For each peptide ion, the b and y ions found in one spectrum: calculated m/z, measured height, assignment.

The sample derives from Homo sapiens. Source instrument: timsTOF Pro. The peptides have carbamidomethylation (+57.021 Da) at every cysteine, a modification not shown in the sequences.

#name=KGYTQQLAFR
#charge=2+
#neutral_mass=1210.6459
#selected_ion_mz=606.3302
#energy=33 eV
322.187 777 <y2> | 349.187 355 <b3> | 393.224 240 <y3> | 450.235 145 <b4> | 506.309 550 <y4>
578.293 240 <b5> | 634.367 492 <y5> | 706.352 298 <b6> | 762.426 442 <y6> | 819.436 273 <b7>
863.473 223 <y7> | 890.473 401 <b8> | 1026.537 645 <y8> | 1037.542 364 <b9> | 1083.558 1000 <y9>

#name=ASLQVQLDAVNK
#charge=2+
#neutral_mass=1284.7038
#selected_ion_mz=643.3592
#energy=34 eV
272.160 378 <b3> | 360.224 189 <y3> | 431.261 243 <y4> | 499.287 503 <b5> | 546.288 297 <y5>
627.346 308 <b6> | 659.372 930 <y6> | 787.431 1000 <y7> | 886.499 579 <y8> | 1014.558 492 <y9>
1127.642 400 <y10>

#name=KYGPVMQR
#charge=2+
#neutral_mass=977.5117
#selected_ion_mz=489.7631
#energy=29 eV
434.218 583 <y3> | 533.286 747 <y4> | 630.339 830 <y5> | 687.361 547 <y6> | 850.424 1000 <y7>

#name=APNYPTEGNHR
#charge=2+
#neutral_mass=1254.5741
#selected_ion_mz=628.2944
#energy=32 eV
426.221 769 <y3> | 446.203 709 <b4> | 483.242 567 <y4> | 543.256 687 <b5> | 612.285 873 <y5>
713.333 694 <y6> | 810.385 1000 <y7> | 973.449 784 <y8> | 1081.470 440 <b10> | 1087.492 746 <y9>

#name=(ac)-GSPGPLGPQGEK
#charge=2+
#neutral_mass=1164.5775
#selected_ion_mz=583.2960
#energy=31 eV
341.146 542 <b4> | 615.310 308 <y6> | 705.357 1000 <b8> | 728.394 774 <y7> | 825.446 511 <y8>
833.415 414 <b9>

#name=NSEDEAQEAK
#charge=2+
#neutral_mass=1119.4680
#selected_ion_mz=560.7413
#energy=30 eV
475.251 522 <y4> | 546.288 500 <y5> | 675.331 1000 <y6> | 774.290 793 <b7> | 790.358 283 <y7>
919.400 522 <y8> | 1006.432 435 <y9>

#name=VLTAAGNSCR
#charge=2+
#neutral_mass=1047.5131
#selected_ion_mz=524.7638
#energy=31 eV
314.207 497 <b3> | 385.245 567 <b4> | 536.225 556 <y4> | 593.246 513 <y5> | 664.283 652 <y6>
735.320 267 <y7> | 836.368 1000 <y8>

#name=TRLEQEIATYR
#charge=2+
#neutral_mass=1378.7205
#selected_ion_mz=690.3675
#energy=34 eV
338.182 208 <y2> | 510.267 792 <y4> | 623.351 667 <y5> | 628.341 139 <b5> | 757.384 1000 <b6>
880.452 417 <y7> | 1009.495 458 <y8> | 1042.553 701 <b9> | 1122.579 375 <y9>

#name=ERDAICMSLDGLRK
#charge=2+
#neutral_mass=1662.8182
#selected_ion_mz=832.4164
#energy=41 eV
286.151 361 <b2> | 401.178 584 <b3> | 472.215 366 <b4> | 585.299 803 <b5> | 1079.534 306 <y9>
1191.513 383 <b10> | 1192.618 1000 <y10> | 1263.655 115 <y11>

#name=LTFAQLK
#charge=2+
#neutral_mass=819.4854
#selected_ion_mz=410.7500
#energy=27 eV
260.197 307 <y2> | 388.255 393 <y3> | 459.293 1000 <y4> | 606.361 371 <y5> | 674.387 354 <b6>
707.409 318 <y6>

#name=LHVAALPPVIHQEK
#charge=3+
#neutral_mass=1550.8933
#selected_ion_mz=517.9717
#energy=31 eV
350.219 569 <b3> | 404.214 736 <y3> | 474.269 802 <y8²⁺> | 492.293 317 <b5> | 541.273 539 <y4>
605.377 383 <b6> | 654.357 395 <y5> | 753.425 1000 <y6> | 850.478 473 <y7> | 947.531 485 <y8>